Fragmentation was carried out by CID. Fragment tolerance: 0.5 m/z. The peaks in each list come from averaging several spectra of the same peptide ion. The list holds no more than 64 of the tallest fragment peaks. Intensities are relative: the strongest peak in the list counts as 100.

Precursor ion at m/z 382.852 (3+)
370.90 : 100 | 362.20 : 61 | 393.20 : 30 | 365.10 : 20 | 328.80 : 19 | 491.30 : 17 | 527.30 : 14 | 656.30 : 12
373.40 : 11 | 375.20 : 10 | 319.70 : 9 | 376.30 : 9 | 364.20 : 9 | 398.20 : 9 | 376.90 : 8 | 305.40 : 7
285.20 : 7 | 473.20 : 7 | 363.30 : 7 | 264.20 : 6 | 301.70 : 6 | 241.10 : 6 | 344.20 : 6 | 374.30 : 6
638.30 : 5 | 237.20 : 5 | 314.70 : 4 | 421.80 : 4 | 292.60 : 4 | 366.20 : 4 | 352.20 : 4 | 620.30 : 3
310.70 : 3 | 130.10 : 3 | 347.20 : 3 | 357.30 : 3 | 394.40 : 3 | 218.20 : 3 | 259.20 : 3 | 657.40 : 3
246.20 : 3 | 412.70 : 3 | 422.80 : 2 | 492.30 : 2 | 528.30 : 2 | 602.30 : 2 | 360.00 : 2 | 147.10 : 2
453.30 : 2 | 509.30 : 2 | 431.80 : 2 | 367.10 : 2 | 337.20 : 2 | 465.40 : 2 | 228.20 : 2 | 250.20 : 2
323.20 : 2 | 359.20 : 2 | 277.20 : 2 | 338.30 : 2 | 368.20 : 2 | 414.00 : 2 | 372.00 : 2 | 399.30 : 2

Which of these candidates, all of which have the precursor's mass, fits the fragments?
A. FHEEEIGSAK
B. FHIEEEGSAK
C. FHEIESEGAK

B: FHIEEEGSAK.

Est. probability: 98%
Marked peaks: 362.20 y4, 393.20 b6++, 328.80 b5++, 491.30 y5, 527.30 b4, 656.30 b5, 375.20 y7++, 319.70 b5-H2O++, 398.20 b3, 376.90 prec-H2O+++, 285.20 b2, 363.30 y4 M+1, 344.20 y4-H2O, 638.30 b5-H2O, 421.80 b7++, 620.30 y6, 310.70 y6++, 130.10 y1-NH3, 218.20 y2, 657.40 b5 M+1, 246.20 y5++, 492.30 y5 M+1, 528.30 b4 M+1, 147.10 y1, 509.30 b4-H2O, 431.80 y8++, 399.30 b3 M+1